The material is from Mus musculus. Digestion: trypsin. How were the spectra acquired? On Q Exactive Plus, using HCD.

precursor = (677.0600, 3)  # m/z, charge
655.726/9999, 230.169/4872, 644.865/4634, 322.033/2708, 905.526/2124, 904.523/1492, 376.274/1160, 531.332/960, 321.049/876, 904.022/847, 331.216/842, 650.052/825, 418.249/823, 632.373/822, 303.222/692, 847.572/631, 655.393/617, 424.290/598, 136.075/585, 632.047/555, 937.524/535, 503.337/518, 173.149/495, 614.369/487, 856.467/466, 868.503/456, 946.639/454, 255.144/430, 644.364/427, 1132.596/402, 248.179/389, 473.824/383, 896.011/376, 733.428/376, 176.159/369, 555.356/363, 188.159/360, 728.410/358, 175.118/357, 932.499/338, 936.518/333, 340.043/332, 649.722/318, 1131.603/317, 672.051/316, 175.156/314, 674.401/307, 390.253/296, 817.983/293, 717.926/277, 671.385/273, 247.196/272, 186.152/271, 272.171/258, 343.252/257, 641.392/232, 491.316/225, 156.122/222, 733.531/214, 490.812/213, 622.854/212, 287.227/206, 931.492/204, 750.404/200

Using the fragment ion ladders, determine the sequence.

The uncharged mass of the precursor at m/z 677.0600 (3+) is 2028.158 Da.

y ions: C-terminus first, starting mass water plus a proton (19.018):
y1 376.274: +357.256 = K(+229.16)
y2 733.531: +357.257 = K(+229.16)
y3 847.572: +114.041 = N
y4 946.639: +99.067 = V
Beyond the last y ion, up to the whole peptide (MH+): 1082.53 = residues left unassigned

Starting from a proton (1.007), the b series reads from the N-terminus:
b1 331.216: +330.209 = T with the terminal +229.16
b2 418.249: +87.033 = S
b3 531.332: +113.083 = L/I

Joining the ladders at b 531.332 and y 946.639: 552.20 = residues left unassigned

Sequence with mass gaps: (tmt)-TSL<gap 552.20>VNK(tmt)K(tmt). I and L are not distinguished.

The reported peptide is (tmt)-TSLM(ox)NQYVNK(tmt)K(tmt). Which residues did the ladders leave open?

- M(ox)NQY: calculated 552.200, observed 552.20
Total: 2028.165 Da calculated, 2028.158 Da from the precursor.

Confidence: 99%
Ions assigned:
| m/z | ion |
|---|---|
| 376.274 | y1 |
| 733.531 | y2 |
| 847.572 | y3 |
| 424.290 | y3++ |
| 946.639 | y4 |
| 473.824 | y4++ |
| 555.356 | y5++ |
| 331.216 | b1 |
| 418.249 | b2 |
| 531.332 | b3 |
| 614.369 | b4-CH4SO |
| 728.410 | b5-CH4SO |
| 856.467 | b6-CH4SO |
| 303.222 | a1 |
| 390.253 | a2 |
| 503.337 | a3 |
| 655.726 | precursor-CH4SO+++ |
| 671.385 | precursor-NH3+++ |
| 136.075 | Imm-Y |
| 230.169 | intact tag |